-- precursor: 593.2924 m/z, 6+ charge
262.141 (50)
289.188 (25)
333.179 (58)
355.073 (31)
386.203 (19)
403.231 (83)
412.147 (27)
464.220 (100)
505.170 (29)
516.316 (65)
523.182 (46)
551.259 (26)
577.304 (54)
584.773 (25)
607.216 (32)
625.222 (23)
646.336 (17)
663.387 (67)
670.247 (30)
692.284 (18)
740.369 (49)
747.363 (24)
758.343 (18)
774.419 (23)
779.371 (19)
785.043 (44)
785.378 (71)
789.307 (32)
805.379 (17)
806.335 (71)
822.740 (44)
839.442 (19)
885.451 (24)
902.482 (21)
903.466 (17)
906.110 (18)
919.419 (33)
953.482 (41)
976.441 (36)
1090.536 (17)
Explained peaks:
262.141	y2 +DK
333.179	y3 +A
464.220	y4 +M
577.304	y5 +I
740.369	y6 +Y
839.442	y7 +V
953.482	y8 +N
1090.536	y9 +H
785.043	y19(3+)
822.740	y20(3+) +L
805.379	b7
976.441	b9 +GN
906.110	b23(3+)
903.466	b16-18(2+)
785.378	y19(3+) iso1
First choice: GIDFKEDGNILGHK[Carbamidomethyl]LEYNYNSHNVYIMADK, probability 15%; or GIDFKEDGNILGH[Carbamidomethyl]KLEYNYNSHNVYIMADK, probability 15%
Too few site-determining ions to place the modification firmly.

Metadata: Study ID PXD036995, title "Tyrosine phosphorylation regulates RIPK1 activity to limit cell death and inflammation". The sample was taken from Homo sapiens. The sample: strain: HEK293T; material: cells; genotype: overexpression of Flag-tagged human RIPK1; treatment: anti-Flag pull-down of Flag-RIPK1; extract: anti-Flag immunoprecipitate, in-gel tryptic digest. The protease here was trypsin. The spectra come from Orbitrap Fusion, and fragmentation was by HCD.